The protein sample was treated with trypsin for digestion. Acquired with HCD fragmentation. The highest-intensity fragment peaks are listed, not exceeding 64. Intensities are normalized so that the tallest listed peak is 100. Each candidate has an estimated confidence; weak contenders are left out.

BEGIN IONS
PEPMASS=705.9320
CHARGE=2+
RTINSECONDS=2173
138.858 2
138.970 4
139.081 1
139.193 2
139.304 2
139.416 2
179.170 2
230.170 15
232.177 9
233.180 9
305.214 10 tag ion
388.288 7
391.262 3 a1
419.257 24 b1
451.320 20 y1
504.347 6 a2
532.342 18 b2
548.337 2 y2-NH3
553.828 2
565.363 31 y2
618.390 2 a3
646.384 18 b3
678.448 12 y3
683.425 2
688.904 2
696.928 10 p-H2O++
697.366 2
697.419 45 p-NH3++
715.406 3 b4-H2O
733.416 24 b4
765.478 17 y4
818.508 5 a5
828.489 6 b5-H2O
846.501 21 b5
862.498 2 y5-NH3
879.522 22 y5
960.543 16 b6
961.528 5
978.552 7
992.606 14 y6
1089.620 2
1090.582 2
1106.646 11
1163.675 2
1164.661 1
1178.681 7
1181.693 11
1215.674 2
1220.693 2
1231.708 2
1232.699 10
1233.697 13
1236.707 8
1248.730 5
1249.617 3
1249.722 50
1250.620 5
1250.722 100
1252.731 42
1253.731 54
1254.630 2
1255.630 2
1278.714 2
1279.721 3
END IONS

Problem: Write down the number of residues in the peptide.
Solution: It has 7 residues.

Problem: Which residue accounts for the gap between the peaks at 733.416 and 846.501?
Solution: The spacing comes out at 113.085. That corresponds to leucine or isoleucine (L/I), residue mass 113.084.

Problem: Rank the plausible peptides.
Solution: (tmtpro)-NLNSINK(tmtpro), 0.99

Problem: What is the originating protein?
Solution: Protein phosphatase 3 catalytic subunit alpha (Ppp3ca, P63328), residues 495 to 501.